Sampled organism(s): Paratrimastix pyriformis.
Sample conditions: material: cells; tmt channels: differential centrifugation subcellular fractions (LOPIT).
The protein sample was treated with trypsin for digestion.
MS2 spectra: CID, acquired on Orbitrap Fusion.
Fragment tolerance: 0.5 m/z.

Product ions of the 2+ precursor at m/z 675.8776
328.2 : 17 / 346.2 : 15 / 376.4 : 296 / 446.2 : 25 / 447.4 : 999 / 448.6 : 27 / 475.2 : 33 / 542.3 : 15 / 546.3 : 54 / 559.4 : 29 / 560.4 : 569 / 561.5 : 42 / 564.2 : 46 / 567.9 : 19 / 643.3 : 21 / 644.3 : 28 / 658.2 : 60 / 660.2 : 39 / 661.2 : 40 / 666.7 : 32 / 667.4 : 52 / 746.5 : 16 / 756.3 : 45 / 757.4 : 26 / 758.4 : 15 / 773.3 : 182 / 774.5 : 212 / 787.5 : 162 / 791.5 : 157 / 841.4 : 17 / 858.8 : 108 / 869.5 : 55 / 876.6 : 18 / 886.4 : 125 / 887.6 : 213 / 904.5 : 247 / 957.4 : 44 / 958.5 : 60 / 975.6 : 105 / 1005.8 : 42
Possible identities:
1. ESEFANLIAK[TMT6plex], 99%
PTMs: a TMT 6/10/11-plex tag on K10
Elemental formula: C58[13C]4H100N13[15N]O19
Monoisotopic mass: 1349.7394 Da
Precursor error: +0.9 ppm
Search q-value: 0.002
Protein: 60S ribosomal protein L7a (PAPYR_7921, Q3SAE0)
Position in protein: 25-34
Species: Paratrimastix pyriformis
Neutral mass: 1349.741 Da
Peak annotations: [(376.4, "y1"), (447.4, "y2"), (560.4, "y3"), (787.5, "y5"), (858.8, "y6"), (1005.8, "y7"), (346.2, "b3"), (564.2, "b5"), (791.5, "b7"), (904.5, "b8"), (975.6, "b9"), (328.2, "b3-18"), (475.2, "b4-18"), (546.3, "b5-18"), (773.3, "b7-18"), (774.5, "b7-17"), (886.4, "b8-18"), (887.6, "b8-17"), (958.5, "b9-17"), (448.6, "y2 isotope"), (561.5, "y3 isotope")]